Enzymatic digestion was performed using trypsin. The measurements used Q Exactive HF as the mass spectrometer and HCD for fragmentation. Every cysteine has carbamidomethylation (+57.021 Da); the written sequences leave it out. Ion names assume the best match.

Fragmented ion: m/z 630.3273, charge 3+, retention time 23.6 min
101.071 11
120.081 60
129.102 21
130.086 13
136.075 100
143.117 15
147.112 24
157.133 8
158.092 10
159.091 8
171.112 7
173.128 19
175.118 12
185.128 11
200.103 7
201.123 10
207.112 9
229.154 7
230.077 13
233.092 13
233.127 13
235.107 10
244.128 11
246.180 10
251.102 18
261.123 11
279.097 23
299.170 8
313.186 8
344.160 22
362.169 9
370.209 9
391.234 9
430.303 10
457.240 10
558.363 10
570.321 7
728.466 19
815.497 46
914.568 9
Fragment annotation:
  147.112 y1 +K
  246.180 y2 +V
  430.303 y4 +AL
  558.363 y5 +Q
  728.466 y7 +GI
  815.497 y8 +S
  914.568 y9 +V
  279.097 b2 +YD
  129.102 y1-H2O
  130.086 y1-NH3
  229.154 y2-NH3
  251.102 a2
  143.117 internal GI-CO
  157.133 internal AL-CO
  171.112 internal GI
  173.128 internal TV-CO
  185.128 internal AL
  200.103 internal QA
  201.123 internal TV
  207.112 internal FS-CO
  233.127 internal PY-CO
  235.107 internal FS
  244.128 internal VSG
  261.123 internal PY
  299.170 internal GIQ
  313.186 internal IQA
  344.160 internal TPY-H2O
  362.169 internal TPY
  370.209 internal GIQA
  101.071 immonium Q
  120.081 immonium F
  136.075 immonium Y
Rank 1: YDFSTPYTVSGIQALVK, near certain
Modifications: none
Share of listed intensity explained: 87%
Precursor neutral mass: 1887.960 Da
Residues whose order the peaks leave open: Y1-D2, F3-T8, G11-I12, A14-L15